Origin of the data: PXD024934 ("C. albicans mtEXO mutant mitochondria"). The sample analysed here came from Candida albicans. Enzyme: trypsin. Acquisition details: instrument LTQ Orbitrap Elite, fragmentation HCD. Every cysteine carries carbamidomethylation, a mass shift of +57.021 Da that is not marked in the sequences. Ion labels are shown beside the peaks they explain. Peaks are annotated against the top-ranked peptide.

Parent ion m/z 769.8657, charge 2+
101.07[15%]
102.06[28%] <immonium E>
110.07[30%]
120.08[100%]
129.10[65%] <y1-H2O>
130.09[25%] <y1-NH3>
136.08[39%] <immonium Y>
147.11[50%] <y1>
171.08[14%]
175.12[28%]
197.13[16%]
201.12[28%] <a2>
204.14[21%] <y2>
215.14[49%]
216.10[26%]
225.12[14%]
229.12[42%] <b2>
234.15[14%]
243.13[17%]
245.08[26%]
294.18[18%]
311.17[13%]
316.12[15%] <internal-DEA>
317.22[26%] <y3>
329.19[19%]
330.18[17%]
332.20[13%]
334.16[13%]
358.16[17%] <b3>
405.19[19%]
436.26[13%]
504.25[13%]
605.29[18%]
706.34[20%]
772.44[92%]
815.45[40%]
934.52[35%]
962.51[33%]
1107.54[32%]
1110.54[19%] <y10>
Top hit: IDEASEDEYGLLGK - fairly confident
PTMs: none
Monoisotopic mass: 1537.7148 Da
Mass error: +1.3 ppm
Matched intensity: 33%
Cleavages seen: 6 of 13
From protein: Phospholipase (PLD1, A0A1D8PF62)
Location: 1542-1555
Measured neutral mass: 1537.717 Da
Residues whose order the peaks leave open: I1-D2, S5-L11